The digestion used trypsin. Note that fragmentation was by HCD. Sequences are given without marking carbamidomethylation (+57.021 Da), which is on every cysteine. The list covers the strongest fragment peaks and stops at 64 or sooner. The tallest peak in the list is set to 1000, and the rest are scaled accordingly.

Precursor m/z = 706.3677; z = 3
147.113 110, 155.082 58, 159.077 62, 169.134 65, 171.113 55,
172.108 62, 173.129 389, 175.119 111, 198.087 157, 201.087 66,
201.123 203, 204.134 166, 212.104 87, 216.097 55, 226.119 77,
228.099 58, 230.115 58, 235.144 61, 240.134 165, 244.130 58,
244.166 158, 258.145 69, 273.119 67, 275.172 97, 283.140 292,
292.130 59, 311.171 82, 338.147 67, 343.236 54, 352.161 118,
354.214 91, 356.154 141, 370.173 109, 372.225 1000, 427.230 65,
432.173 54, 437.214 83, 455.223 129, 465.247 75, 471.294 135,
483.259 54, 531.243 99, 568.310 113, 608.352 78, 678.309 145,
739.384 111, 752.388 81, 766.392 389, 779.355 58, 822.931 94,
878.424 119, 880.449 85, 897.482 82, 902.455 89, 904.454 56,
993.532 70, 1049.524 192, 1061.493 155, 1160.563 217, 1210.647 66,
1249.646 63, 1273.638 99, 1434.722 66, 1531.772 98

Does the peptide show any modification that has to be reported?
No, none.

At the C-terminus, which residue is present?
K (lysine).

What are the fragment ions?
147.113	y1
155.082	internal PG
159.077	internal SA
173.129	internal TV-CO
198.087	b3-H2O
201.123	internal TV
204.134	y2
212.104	internal AGT-H2O
216.097	b3
226.119	internal PAG
230.115	internal AGT
258.145	y3-NH3
273.119	b4
275.172	y3
283.140	internal PGQ
354.214	y4-H2O
356.154	b5-H2O
370.173	internal PGQS
372.225	y4
432.173	internal YMH
455.223	b6-H2O
471.294	y5
483.259	internal PGQSI
568.310	b7-H2O
608.352	y6
739.384	y7
766.392	y14^2+
822.931	y15^2+
902.455	y8
1049.524	y9
1249.646	y11
1434.722	y13
1531.772	y14

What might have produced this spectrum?
GSAGTVLPGQSIFYMHVPAGK
Assignment confidence: 0.99

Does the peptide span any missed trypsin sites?
None.